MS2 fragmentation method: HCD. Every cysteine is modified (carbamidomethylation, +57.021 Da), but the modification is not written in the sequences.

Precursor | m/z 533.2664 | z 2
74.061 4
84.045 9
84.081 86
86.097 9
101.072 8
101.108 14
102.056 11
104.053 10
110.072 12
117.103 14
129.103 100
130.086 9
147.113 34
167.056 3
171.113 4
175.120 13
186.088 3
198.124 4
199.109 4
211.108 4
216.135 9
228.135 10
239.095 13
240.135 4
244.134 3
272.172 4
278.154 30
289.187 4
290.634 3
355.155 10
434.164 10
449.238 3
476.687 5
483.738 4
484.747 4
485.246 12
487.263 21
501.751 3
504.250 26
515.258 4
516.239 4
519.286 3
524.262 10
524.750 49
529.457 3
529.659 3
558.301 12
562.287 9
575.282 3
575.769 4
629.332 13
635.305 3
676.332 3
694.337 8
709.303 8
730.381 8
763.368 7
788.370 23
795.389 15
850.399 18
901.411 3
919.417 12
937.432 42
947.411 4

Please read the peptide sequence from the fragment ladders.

The precursor has m/z 533.2664 and charge 2+, which gives a neutral mass of 1064.518 Da.

The y series is read from the C-terminus and starts from water plus a proton (19.018):
y1 147.113: +128.095 = K
y2 278.154: +131.041 = M
y4 504.250: +226.096 = maybe E + P; order not shown
y5 575.282: +71.032 = A
y6 676.332: +101.050 = T
y7 763.368: +87.036 = S
y8 850.399: +87.031 = S
y9 937.432: +87.033 = S
Interval from the last y ion to the full peptide (MH+): 128.09 = K

With a proton (1.007) as the starting point, the b ladder from the N-terminus reads:
b2 216.135: +215.128 = maybe K + S; order not shown
b 562.287: +346.152 = residues not identified by this step
b 919.417: +357.130 = residues not identified by this step
Interval from the last b ion to the full peptide (MH+ less H2O): 128.10 = K

Together the steps give KSSSTA[226.096]MK, with each open stretch written as its mass.

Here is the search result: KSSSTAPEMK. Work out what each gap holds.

PE accounts for the 226.096 gap (calc. 226.095).
Peptide mass: 1064.517 Da (calculated).

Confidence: almost certain, 99%
What each peak is: 147.113 y1; 278.154 y2; 504.250 y4; 575.282 y5; 676.332 y6; 763.368 y7; 850.399 y8; 937.432 y9; 216.135 b2; 562.287 b6; 919.417 b9; 129.103 y1-H2O; 130.086 y1-NH3; 198.124 b2-H2O; 199.109 b2-NH3; 901.411 b9-H2O; 101.108 a1; 524.262 p-H2O^2; 524.750 p-NH3^2; 74.061 Imm-T; 84.045 Imm-E-H2O; 84.081 Imm-K-NH3; 102.056 Imm-E; 104.053 Imm-M